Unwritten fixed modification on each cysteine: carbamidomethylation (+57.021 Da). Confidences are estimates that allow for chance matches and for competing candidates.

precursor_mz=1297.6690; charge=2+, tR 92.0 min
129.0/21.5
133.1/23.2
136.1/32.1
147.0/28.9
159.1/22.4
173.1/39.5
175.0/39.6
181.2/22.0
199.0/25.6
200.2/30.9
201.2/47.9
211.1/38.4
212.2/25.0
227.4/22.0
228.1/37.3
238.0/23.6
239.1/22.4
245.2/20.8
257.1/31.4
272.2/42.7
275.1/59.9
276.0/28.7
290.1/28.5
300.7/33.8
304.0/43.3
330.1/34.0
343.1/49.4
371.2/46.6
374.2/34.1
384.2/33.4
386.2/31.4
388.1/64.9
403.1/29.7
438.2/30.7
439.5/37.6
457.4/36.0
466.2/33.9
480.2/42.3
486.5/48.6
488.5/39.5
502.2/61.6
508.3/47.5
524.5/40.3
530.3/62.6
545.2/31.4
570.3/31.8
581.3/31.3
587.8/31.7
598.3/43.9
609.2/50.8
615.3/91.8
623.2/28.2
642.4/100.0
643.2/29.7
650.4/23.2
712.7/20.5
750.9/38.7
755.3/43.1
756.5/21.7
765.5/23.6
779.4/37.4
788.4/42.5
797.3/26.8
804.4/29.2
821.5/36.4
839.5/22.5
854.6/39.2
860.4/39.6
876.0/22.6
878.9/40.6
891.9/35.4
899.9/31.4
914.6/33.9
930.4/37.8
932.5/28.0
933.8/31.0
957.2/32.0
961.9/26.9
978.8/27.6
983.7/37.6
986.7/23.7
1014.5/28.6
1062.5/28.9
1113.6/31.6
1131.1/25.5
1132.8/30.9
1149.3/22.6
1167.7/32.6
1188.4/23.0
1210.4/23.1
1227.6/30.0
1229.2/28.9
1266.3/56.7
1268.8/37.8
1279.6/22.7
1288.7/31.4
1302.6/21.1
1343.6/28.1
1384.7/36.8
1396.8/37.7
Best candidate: LSLGHTSTEADVDTALEVLPAAVER 0.99
PTMs: none; Monoisotopic mass: 2593.3235 Da; Bond coverage: 15 of 24; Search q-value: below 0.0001; Observed mass: 2593.323 Da
Identified fragments:
| m/z | ion |
|---|---|
| 175.0 | y1 |
| 304.0 | y2 |
| 403.1 | y3 |
| 545.2 | y5 |
| 642.4 | y6 |
| 755.3 | y7 |
| 854.6 | y8 |
| 983.7 | y9 |
| 1167.7 | y11 |
| 1268.8 | y12 |
| 201.2 | b2 |
| 371.2 | b4 |
| 508.3 | b5 |
| 609.2 | b6 |
| 797.3 | b8 |
| 779.4 | b8-H2O |
| 173.1 | a2 |
| 1288.7 | precursor-H2O²⁺ |
| 643.2 | y6 13C |
| 756.5 | y7 13C |

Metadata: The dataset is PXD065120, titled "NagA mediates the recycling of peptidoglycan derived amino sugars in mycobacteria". The sample material stems from Mycolicibacterium smegmatis. The sample: material: whole cells; medium: Middlebrook 7H9; time: mid-exponential phase (OD600 0.8); genotype: nagA deletion mutant. The digest was prepared with trypsin. Which instrument? Orbitrap Fusion. The fragment scans are low resolution (about ±0.5 m/z).